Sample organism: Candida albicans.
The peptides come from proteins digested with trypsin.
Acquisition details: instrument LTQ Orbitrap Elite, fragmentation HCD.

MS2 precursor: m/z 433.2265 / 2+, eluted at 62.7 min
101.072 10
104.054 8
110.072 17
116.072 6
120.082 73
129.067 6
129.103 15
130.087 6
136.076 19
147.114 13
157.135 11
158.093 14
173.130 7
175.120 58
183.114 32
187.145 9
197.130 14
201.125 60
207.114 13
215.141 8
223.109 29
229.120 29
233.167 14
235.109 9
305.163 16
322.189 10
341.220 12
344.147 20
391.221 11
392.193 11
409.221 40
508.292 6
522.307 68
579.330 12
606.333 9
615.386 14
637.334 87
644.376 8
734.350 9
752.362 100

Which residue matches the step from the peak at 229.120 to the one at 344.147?
A difference of 115.027 is observed; it matches aspartate (D), residue mass 115.027.

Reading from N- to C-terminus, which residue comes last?
R (arginine).

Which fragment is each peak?
175.120: y1 +R
322.189: y2 +F
409.221: y3 +S
522.307: y4 +L
637.334: y5 +D
752.362: y6 +D
229.120: b2 +LD
344.147: b3 +D
158.093: y1-NH3
305.163: y2-NH3
392.193: y3-NH3
734.350: y6-H2O
201.125: a2
207.114: int SF-CO
235.109: int SF
120.082: F immonium

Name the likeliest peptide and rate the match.
LDDLSFR (99%)